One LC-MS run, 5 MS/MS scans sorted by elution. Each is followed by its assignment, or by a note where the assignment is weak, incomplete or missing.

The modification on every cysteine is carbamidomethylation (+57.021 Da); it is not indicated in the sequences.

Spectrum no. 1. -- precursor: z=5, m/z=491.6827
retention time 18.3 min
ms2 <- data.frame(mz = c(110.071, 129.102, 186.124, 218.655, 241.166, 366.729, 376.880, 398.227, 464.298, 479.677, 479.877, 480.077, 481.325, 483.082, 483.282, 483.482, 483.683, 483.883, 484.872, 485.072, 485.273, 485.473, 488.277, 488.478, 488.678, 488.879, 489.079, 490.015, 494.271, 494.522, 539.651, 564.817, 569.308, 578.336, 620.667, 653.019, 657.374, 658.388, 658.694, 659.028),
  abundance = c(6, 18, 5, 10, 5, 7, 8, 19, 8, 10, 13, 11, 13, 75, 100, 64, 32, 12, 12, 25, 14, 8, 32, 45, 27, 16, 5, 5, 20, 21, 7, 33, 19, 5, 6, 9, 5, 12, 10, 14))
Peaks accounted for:
  658.388 y6
  398.227 y7(2+)
  564.817 y10(2+)
  376.880 y10(3+)
  657.374 y12(2+)
  569.308 y16(3+)
  129.102 y1-18
  485.273 y4-17
  366.729 b6-17(2+)
  488.277 p-17(5+)
  110.071 H immonium
  488.478 p-17(5+) 13C
  488.678 p-17(5+) 13C2
  488.879 p-17(5+) 13C3
What it could be:
1. (carb)-KRPVPKGATYGKPVHHGVNQLK, 0.45
2. KRPVPK(carb)GATYGKPVHHGVNQLK, 0.10
3. KRPVPKGATYGK(carb)PVHHGVNQLK, 0.05

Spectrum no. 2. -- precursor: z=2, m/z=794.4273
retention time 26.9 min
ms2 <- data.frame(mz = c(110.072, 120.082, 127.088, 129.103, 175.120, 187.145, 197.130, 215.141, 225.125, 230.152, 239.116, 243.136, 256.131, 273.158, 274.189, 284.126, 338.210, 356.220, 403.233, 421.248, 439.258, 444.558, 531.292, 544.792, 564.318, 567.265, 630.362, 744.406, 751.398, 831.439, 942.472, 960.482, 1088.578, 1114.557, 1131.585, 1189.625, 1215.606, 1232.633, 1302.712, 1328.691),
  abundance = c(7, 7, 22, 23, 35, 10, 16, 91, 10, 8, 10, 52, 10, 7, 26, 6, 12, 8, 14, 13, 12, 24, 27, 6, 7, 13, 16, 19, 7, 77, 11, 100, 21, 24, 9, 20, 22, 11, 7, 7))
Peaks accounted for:
  175.120 y1
  274.189 y2
  403.233 y3
  531.292 y4
  630.362 y5
  744.406 y6
  831.439 y7
  960.482 y8
  1131.585 y9
  1232.633 y10
  243.136 b2
  356.220 b3
  942.472 y8-18
  1114.557 y9-17
  1215.606 y10-17
  1328.691 y11-17
  225.125 b2-18
  338.210 b3-18
  439.258 b4-18
  215.141 a2
  273.158 internal-TK(carb)
What it could be:
1. EILTK(carb)ESNVQEVR, 0.90
Formula: C66H114N20O25; Precursor error: +8.6 ppm; Bonds covered: 11 of 12

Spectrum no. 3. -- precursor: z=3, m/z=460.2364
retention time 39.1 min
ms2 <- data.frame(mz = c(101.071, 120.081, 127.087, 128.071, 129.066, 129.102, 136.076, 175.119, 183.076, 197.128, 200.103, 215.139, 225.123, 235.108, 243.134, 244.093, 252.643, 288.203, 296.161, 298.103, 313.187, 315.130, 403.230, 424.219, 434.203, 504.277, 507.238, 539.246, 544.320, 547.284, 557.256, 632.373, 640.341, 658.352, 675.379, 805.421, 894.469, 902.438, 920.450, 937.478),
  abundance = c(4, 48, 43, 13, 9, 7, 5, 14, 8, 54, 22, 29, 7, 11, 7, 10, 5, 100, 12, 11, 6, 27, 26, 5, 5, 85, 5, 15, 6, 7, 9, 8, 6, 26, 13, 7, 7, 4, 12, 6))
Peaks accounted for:
  175.119 y1
  288.203 y2
  403.230 y3
  504.277 y4
  252.643 y4(2+)
  675.379 y5
  937.478 y7
  243.134 b2
  557.256 b5
  658.352 y5-17
  805.421 y6-17
  920.450 y7-17
  225.123 b2-18
  296.161 b3-18
  424.219 b4-18
  539.246 b5-18
  215.139 a2
  200.103 internal-AQ
  244.093 internal-QD
  313.187 internal-IAQ
  315.130 internal-AQD
  434.203 internal-DFK(carb)
  101.071 Q immonium
  120.081 F immonium
What it could be:
1. EIAQDFK(carb)TDLR, 0.99
Formula: C59H95N17O21; Precursor error: -1.1 ppm; Bonds covered: 8 of 10

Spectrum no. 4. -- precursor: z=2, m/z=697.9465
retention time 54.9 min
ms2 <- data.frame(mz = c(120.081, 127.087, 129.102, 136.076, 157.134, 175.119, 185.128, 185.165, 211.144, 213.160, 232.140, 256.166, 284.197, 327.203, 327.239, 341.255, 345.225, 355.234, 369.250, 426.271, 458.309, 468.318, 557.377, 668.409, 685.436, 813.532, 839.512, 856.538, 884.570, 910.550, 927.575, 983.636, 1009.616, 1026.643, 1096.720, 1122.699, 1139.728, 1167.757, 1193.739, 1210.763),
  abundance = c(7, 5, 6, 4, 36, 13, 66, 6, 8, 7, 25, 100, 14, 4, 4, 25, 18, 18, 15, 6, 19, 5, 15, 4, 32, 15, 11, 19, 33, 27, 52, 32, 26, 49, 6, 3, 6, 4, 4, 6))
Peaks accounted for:
  175.119 y1
  232.140 y2
  345.225 y3
  458.309 y4
  557.377 y5
  685.436 y6
  856.538 y7
  927.575 y8
  1026.643 y9
  1139.728 y10
  1210.763 y11
  185.128 b2
  256.166 b3
  369.250 b4
  468.318 b5
  668.409 y6-17
  839.512 y7-17
  910.550 y8-17
  1009.616 y9-17
  1122.699 y10-17
  1193.739 y11-17
  157.134 a2
  341.255 a4
  185.165 internal-IV-28
  213.160 internal-IV
  284.197 internal-AIV
  355.234 internal-AAIV
What it could be:
1. LAAIVAK(carb)QVLLGR, 0.99
Formula: C63H115N19O16; Precursor error: +1.1 ppm; Bonds covered: 11 of 12

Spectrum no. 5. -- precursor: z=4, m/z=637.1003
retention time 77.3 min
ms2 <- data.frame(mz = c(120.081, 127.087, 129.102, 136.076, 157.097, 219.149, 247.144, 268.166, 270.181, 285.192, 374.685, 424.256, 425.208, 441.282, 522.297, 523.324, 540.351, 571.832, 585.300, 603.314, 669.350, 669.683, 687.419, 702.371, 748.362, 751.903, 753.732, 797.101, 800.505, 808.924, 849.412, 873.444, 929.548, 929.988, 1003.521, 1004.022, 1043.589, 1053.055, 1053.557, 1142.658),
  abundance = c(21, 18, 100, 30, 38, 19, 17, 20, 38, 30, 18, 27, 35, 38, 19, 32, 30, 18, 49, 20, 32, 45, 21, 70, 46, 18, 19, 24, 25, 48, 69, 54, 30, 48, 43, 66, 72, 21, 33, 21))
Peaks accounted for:
  585.300 y5
  748.362 y6
  374.685 y6(2+)
  849.412 y7
  425.208 y7(2+)
  702.371 y12(2+)
  751.903 y13(2+)
  808.924 y14(2+)
  873.444 y15(2+)
  929.988 y16(2+)
  1003.521 y17(2+)
  669.350 y17(3+)
  1053.055 y18(2+)
  441.282 b4
  540.351 b5
  687.419 b6
  800.505 b7
  929.548 b8
  1043.589 b9
  522.297 b9(2+)
  1142.658 b10
  571.832 b10(2+)
  129.102 y1-18
  424.256 b4-17
  523.324 b5-17
  285.192 a3
  219.149 internal-VF-28
  247.144 internal-VF
  120.081 F immonium
  136.076 Y immonium
  669.683 y17(3+) 13C
  1004.022 y17(2+) 13C
  1053.557 y18(2+) 13C
What it could be:
1. (carb)-GVLKVFLENVIRDAVTYTEHAK, 0.90
Formula: C115H185N31O34; Precursor error: +0.8 ppm; Bonds covered: 10 of 21

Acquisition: The sample under study is from Homo sapiens. Sample details: clinical group: histologically normal; time: adult; material: CD4+ T cells; extract: SDS-PAGE gel protein fractionation; method: gel fractionation, LTQ Orbitrap Velos; fraction: 04. Digestion protease: trypsin. Tandem mass spectra were obtained by HCD.